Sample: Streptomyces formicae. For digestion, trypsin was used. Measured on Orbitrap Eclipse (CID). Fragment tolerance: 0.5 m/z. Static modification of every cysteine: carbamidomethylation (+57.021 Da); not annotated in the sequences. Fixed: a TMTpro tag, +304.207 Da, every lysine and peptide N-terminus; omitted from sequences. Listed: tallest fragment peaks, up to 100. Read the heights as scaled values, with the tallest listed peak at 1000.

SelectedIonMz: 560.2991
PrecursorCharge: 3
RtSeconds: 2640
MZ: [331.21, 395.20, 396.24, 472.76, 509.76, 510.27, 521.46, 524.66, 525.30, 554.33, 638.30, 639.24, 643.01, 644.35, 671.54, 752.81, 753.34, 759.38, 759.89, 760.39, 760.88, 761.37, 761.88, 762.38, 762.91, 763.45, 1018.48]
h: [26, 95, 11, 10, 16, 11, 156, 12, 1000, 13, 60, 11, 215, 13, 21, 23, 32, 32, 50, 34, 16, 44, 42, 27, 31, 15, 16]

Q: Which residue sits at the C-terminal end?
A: The residue is arginine (R).

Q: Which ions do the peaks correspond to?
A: [(395.20, "y3 +GYR"), (510.27, "y4 +D"), (638.30, "y5 +Q"), (753.34, "y6 +D"), (1018.48, "y9 +PPA"), (331.21, "b3²⁺ +LSR"), (521.46, "b7²⁺"), (643.01, "b9²⁺ +QD"), (671.54, "b10²⁺ +G"), (752.81, "b11²⁺ +Y"), (396.24, "y3 13C"), (639.24, "y5 13C")]

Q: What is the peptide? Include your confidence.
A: LSRPPADQDGYR
Chance of being right: 0.99

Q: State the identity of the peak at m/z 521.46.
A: Assignment for m/z 521.46: b7²⁺, i.e. the first 7 residues (LSRPPAD), charge 2+.

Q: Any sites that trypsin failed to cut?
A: Zero.

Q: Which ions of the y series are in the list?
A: y3, y4, y5, y6 and y9.

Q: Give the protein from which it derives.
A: Putative secreted protein (KY5_0310c, A0A291Q1F6), residues 330 to 341.